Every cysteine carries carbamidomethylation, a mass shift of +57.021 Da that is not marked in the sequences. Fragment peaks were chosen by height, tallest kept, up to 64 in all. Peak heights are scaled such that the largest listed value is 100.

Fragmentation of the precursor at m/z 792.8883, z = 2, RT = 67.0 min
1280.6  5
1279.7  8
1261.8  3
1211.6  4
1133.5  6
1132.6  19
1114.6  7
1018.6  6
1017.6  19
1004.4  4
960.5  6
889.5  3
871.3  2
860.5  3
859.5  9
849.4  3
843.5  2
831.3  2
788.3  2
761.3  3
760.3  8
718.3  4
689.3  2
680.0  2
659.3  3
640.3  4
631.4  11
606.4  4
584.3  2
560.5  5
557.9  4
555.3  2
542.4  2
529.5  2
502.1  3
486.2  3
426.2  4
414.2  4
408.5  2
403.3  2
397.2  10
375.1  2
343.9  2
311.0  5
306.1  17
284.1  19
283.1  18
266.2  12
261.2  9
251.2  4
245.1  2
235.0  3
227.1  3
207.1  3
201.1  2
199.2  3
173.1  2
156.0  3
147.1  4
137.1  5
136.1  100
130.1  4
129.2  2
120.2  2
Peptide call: AAYFDGTVEAYLHK
Estimated confidence: 0.99
Modified residues: none | Chemical formula: C74H105N17O22 | Theoretical neutral mass: 1583.7620 Da | Matched intensity: 67% | Backbone bonds with an ion: 11 of 13 | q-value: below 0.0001 | Protein: Elongation factor Ts (tsf, A0QVB9) | Residues: 137-150 | Protein's organism: Mycolicibacterium smegmatis | Precursor neutral mass: 1583.762 Da
Assigned peaks: y1 147.1, y2 284.1, y3 397.2, y4 560.5, y5 631.4, y6 760.3, y7 859.5, y8 960.5, y9 1017.6, y10 1132.6, y11 1279.7, b3 306.1, y1-H2O 129.2, y1-NH3 130.1, y2-H2O 266.2, y4-H2O 542.4, y10-H2O 1114.6, Imm-F 120.2, Imm-Y 136.1, y6 13C 761.3, y7 13C 860.5, y9 13C 1018.6, y10 13C 1133.5, y11 13C 1280.6

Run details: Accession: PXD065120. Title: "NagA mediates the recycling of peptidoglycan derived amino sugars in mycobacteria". Organism(s): Mycolicibacterium smegmatis. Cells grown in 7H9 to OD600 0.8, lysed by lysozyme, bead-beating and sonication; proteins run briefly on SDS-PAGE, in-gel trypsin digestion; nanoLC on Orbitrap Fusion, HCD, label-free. Experimental condition: material: whole cells; medium: Middlebrook 7H9; time: mid-exponential phase (OD600 0.8); genotype: nagA deletion mutant. The digest was prepared with trypsin. Acquisition instrument: Orbitrap Fusion. Fragment tolerance: 0.5 m/z.